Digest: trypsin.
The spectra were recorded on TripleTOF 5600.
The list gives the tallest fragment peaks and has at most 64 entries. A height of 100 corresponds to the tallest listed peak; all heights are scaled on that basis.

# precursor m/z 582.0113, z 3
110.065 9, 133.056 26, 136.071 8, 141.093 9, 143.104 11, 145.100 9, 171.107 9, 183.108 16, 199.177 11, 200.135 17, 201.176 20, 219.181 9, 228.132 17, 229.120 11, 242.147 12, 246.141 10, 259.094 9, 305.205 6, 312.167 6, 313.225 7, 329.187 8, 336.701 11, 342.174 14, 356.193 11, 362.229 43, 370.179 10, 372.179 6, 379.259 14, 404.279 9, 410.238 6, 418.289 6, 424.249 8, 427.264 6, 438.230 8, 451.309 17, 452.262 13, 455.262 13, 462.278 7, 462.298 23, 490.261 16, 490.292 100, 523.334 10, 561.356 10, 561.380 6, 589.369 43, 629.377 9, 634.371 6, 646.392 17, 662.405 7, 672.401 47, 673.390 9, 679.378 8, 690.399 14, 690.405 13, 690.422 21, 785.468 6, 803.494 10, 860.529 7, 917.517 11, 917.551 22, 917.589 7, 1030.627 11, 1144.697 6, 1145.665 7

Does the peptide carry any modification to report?
Yes. On the peptide: an iTRAQ 8-plex tag on the N-terminus.

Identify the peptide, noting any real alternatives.
(itraq8)-GQVTIGGINIQLLN
Estimated confidence: firm, 99%

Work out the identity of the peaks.
m/z 490.292: b2
m/z 672.401: b4-H2O
m/z 362.229: b1
m/z 589.369: b3
m/z 462.298: a2
m/z 917.551: b7
m/z 228.132: y2-H2O
m/z 690.405: b4
m/z 229.120: y2-NH3
m/z 356.193: internal-NIQ
m/z 1030.627: b8
m/z 246.141: y2
m/z 803.494: b5
m/z 561.356: a3
m/z 673.390: b4-NH3
m/z 860.529: b6
m/z 785.468: b5-H2O